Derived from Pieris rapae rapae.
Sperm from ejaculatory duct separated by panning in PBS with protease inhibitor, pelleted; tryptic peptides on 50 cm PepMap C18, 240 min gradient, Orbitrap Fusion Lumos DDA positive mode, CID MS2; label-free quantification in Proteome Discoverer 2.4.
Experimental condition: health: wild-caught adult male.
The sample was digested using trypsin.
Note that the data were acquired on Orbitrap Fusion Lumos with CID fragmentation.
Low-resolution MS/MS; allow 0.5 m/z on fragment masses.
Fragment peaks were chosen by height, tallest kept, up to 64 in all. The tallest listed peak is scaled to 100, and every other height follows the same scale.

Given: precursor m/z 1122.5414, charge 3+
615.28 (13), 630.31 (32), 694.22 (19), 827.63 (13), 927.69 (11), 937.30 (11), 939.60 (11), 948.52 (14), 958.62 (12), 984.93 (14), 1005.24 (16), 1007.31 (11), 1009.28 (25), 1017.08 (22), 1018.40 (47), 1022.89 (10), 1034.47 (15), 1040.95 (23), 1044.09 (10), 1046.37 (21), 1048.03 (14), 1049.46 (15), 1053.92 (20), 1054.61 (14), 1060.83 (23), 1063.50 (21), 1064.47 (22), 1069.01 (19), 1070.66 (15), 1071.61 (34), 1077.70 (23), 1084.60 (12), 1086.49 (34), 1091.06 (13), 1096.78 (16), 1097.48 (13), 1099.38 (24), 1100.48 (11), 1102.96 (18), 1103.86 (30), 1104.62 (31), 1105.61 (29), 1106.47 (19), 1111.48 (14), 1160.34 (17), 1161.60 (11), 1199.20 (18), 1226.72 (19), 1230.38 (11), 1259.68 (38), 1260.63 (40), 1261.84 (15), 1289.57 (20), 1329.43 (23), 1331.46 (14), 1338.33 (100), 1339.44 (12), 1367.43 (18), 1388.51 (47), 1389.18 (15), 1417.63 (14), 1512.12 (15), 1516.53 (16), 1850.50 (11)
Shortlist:
* GGNVDFTPEELATC(+57.02)MLN(+0.98)QQPGSPNLSILSFK | possible, 40%
* GGNVDFTPEELATC(+57.02)MLNQQ(+0.98)PGSPNLSILSFK | unlikely, 15%
* GGNVDFTPEELATC(+57.02)MLNQ(+0.98)QPGSPNLSILSFK | unlikely, 15%
Precursor neutral mass: 3364.602 Da
Ion assignments (first sequence):
  630.31 y12(2+)
  694.22 y6 or y13(2+)
  1018.40 y9 or y18(2+)
  1046.37 b10
  1053.92 b19(2+)
  1069.01 y19(2+)
  1102.96 b20(2+)
  1103.86 y20(2+)
  1105.61 y10
  1106.47 y10 iso1
  1230.38 b12
  1259.68 y12
  1289.57 y23(2+)
  1331.46 b13
  1338.33 y24(2+)
  1388.51 y25(2+)